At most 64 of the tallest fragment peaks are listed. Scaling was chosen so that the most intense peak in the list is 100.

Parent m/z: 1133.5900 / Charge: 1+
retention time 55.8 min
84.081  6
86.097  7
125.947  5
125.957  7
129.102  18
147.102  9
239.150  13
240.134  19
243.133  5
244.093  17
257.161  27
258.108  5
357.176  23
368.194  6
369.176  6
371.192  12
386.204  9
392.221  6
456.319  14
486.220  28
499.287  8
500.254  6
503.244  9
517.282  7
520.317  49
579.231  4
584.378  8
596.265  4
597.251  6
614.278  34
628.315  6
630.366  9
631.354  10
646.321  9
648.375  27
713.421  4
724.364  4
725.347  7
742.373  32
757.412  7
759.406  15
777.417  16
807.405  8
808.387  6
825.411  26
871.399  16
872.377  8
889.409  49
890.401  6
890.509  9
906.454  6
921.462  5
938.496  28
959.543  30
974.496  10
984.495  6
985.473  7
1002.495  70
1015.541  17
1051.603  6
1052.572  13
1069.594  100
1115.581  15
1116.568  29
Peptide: NELEQKM(ox)LL
How sure: 99%
PTMs: oxidation on M7; Chemical formula: C48H84N12O17S; Error: +2.6 ppm; Explained intensity: 77%; Cleavages seen: 7 of 8; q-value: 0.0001; From protein: 26S proteasome non-ATPase regulatory subunit 14 (PSMD14, O00487); Measured neutral mass: 1132.583 Da; Residues the ladder does not order: N1-E2
Assigned peaks:
  1069.594 precursor-CH4SO
  1002.495 b8
  889.409 b7
  520.317 y4
  614.278 b5
  742.373 b6
  1116.568 precursor-NH3
  486.220 b4
  938.496 b8-CH4SO
  648.375 y5
  257.161 internal-QK
  825.411 b7-CH4SO
  357.176 b3
  244.093 b2
  777.417 y6
  871.399 b7-H2O
  1115.581 precursor-H2O
  759.406 y6-H2O
  456.319 y4-CH4SO
  371.192 internal-LEQ
  974.496 a8
  631.354 y5-NH3
  386.204 internal-EQK
  890.509 y7
  872.377 b7-NH3
  584.378 y5-CH4SO
  499.287 internal-LEQK
  725.347 b6-NH3
  985.473 b8-NH3
  86.097 Imm-L/I
  517.282 internal-QKM(ox)L
  84.081 Imm-K-NH3
  597.251 b5-NH3
  392.221 y3
  368.194 internal-EQK-H2O
  243.133 internal-EL
  258.108 internal-EQ
  724.364 b6-H2O
  596.265 b5-H2O
  713.421 y6-CH4SO

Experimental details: Origin (species): Homo sapiens. The study asks how the aminopeptidase ERAP2 shapes the peptide repertoire presented by HLA-B*40:02, an MHC class I allele linked to ankylosing spondylitis. HLA-B*40:02-bound peptides from wild-type and CRISPR ERAP2-knockout C1R-B*40:02 transfectant cells were compared by label-free quantitative LC-MS/MS, with three independent preparations per cell line. Sample details: strain: HMy2.C1R transfected with HLA-B*40:02; material: B lymphoblastoid cells; extract: HLA class I-bound peptides (W6/32 immunoaffinity, acid elution). Protease: none. Tandem mass spectra were obtained on Q Exactive by means of HCD fragmentation.